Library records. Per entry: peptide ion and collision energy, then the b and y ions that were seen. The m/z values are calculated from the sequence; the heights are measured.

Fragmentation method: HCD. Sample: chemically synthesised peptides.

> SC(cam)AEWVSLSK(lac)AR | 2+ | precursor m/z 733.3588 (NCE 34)
175.119 175 y(1)
246.156 58 y(2)
446.272 72 y(3)
533.304 208 y(4)
646.388 137 y(5)
733.420 999 y(6)
832.489 654 y(7)
1018.568 590 y(8)
1147.611 300 y(9)
1218.648 327 y(10)

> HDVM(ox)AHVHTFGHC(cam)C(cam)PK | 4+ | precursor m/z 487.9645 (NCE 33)
147.113 294 y(1)
244.166 999 y(2)
253.093 943 b(2)
352.162 374 b(3)
354.150 308 b(6)++
472.214 934 b(8)++
570.234 560 b(5)
624.783 375 b(11)++

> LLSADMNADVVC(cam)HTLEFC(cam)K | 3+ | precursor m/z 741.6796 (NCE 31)
147.113 412 y(1)
227.175 999 b(2)
292.131 40 y(4)++
307.143 441 y(2)
314.207 126 b(3)
454.212 420 y(3)
500.271 68 b(5)
547.742 37 y(8)++
583.254 298 y(4)
597.276 73 y(9)++
631.312 24 b(6)
646.810 79 y(10)++
696.339 181 y(5)
704.323 243 y(11)++
739.842 181 y(12)++
745.355 17 b(7)
796.863 523 y(13)++
797.386 380 y(6)
816.392 19 b(8)
820.892 18 b(15)++
862.384 233 y(14)++
885.413 11 b(16)++
919.897 272 y(15)++
931.419 94 b(9)
934.445 141 y(7)
955.416 66 y(16)++
998.932 640 y(17)++
1055.474 296 y(18)++
1094.476 465 y(8)
1193.544 358 y(9)
1292.613 146 y(10)
1407.640 161 y(11)
1478.677 124 y(12)
1527.693 25 b(14)
1592.720 85 y(13)
1723.760 19 y(14)

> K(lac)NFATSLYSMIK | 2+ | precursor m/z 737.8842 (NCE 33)
147.113 197 y(1)
260.197 157 y(2)
315.166 999 b(2)
391.237 144 y(3)
462.235 481 b(3)
478.269 381 y(4)
533.272 59 b(4)
634.320 48 b(5)
641.333 304 y(5)
664.831 30 b(11)++
754.417 162 y(6)
834.436 23 b(7)
841.449 324 y(7)
942.496 581 y(8)
1013.534 571 y(9)
1160.602 692 y(10)
1274.645 295 y(11)